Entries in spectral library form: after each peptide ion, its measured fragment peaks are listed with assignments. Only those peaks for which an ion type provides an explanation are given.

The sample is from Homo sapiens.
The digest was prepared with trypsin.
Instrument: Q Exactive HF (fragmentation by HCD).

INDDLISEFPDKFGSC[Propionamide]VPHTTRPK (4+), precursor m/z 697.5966
201.123 21 int(IS)
228.134 17 b(2)
230.077 18 int(ND)
341.184 16 int(PDK)
344.145 18 int(DDL)
345.105 28 int(NDD)
418.740 27 y(7)^2+
441.162 16 b(4)-NH3
458.190 28 b(4)
580.963 12 y(15)^3+
602.359 24 y(5)
629.986 13 y(16)^3+
700.855 12 y(12)^2+
702.010 25 y(18)^3+
739.714 18 y(19)^3+
764.906 20 y(13)^2+
822.424 11 y(14)^2+
836.478 100 y(7)
870.949 55 y(15)^2+
944.485 30 y(16)^2+
1043.514 11 y(18)-H2O^2+
1052.516 48 y(18)^2+
1053.019 69 y(18)^2+ 13C
1109.571 25 y(9)
1253.634 13 y(11)
1400.708 13 y(12)
Confidence: 90%